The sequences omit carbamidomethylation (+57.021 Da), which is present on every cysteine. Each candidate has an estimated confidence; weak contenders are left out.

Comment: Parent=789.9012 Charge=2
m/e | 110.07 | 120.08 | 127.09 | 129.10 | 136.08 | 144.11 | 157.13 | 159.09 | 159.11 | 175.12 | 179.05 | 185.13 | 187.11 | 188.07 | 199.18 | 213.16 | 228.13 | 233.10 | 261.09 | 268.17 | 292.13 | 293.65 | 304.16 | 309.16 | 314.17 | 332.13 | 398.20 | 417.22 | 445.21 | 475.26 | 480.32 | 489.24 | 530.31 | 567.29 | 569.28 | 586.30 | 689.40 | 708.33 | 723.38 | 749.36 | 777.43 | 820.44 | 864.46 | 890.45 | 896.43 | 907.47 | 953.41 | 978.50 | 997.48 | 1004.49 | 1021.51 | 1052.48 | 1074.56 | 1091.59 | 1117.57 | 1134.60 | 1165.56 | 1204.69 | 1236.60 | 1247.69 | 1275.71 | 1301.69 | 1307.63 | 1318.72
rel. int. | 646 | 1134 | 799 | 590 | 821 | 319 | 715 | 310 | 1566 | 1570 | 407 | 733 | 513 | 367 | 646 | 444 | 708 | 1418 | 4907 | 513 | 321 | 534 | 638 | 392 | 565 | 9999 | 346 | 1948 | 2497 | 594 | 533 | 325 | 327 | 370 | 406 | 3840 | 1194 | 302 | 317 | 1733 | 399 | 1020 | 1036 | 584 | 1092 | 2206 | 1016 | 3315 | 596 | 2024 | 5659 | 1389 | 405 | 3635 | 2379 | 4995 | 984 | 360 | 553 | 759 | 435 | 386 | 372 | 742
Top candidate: MEAIINSMTLK(carb)ER 90%
Calculated mass: 1577.7905 Da
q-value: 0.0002
Source protein: Signal recognition particle protein (ffh, A0A1B3F462)
Residues: 376-388
Neutral mass: 1577.788 Da
Annotated peaks:
m/z 157.13: int AI-CO
m/z 175.12: y1
m/z 185.13: int AI
m/z 228.13: int IN
m/z 233.10: a2
m/z 261.09: b2
m/z 304.16: y2
m/z 314.17: int EAI
m/z 332.13: b3
m/z 417.22: a4
m/z 445.21: b4
m/z 475.26: y3
m/z 689.40: y5
m/z 820.44: y6
m/z 907.47: y7
m/z 1004.49: y8-NH3
m/z 1021.51: y8
m/z 1117.57: y9-NH3
m/z 1134.60: y9
m/z 1247.69: y10
m/z 1301.69: y11-NH3
m/z 1318.72: y11

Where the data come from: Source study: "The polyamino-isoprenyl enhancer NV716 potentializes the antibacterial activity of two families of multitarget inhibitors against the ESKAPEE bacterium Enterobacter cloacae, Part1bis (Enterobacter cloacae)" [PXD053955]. The specimen is from Enterobacter cloacae. Conditions of this sample: strain: ATCC 23355; material: cell lysate; extract: streptavidin enrichment of click-labelled proteins. For digestion, trypsin was used. Analysis was carried out on Q Exactive Plus. Multiply charged fragments may be listed at their singly charged m/z, since the data were charge-deconvoluted.